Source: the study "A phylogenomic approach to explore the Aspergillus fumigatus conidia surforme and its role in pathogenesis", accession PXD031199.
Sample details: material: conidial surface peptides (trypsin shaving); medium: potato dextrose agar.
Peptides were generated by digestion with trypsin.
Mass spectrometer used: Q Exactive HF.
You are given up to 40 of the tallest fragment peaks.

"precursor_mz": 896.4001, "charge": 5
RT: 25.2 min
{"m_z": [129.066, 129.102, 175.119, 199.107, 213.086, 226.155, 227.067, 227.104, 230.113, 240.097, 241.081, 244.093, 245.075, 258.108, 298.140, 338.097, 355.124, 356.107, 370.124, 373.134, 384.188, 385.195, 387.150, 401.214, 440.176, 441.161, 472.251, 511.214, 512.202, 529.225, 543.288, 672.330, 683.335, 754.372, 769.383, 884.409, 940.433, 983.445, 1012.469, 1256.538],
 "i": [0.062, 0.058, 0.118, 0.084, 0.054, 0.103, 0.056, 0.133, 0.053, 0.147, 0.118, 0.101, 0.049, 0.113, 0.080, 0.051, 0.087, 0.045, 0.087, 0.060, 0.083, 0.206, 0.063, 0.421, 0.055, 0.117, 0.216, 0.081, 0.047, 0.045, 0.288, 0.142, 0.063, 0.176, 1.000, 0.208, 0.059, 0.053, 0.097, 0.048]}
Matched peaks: y1 = 175.119; internal PE-CO = 199.107; internal DP = 213.086; internal PK = 226.155; internal DE-H2O = 227.067; internal PE = 227.104; a2 = 230.113; b2-H2O = 240.097; b2-NH3 = 241.081; internal QD = 244.093; internal DE = 245.075; b2 = 258.108; internal PEA = 298.140; internal EQD-H2O = 355.124; b3-NH3 = 370.124; internal EQD = 373.134; y3-NH3 = 384.188; y7++ = 385.195; b3 = 387.150; y3 = 401.214; b4-H2O = 440.176; b4-NH3 = 441.161; y4 = 472.251; b5-H2O = 511.214; b5-NH3 = 512.202; b5 = 529.225; y5 = 543.288; y6 = 672.330; internal PKQEEA = 683.335; b7 = 754.372; y7 = 769.383; y8 = 884.409; y9 = 1012.469; y11 = 1256.538
Putative peptide: QEEAAPKQEEAAPKQEQEREQGSEQEEQDEQDPEAAPER 90%
Mods: none
Molecular formula: C180H281N55O79
Calculated mass: 4476.9662 Da
Error: -0.5 ppm
Matched intensity: 94%
Bond coverage: 13 of 38
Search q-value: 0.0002
Observed mass: 4476.964 Da
Residues the ladder does not order: Q1-E2, P6-K7, Q8-Q28, D29-E30, P37-E38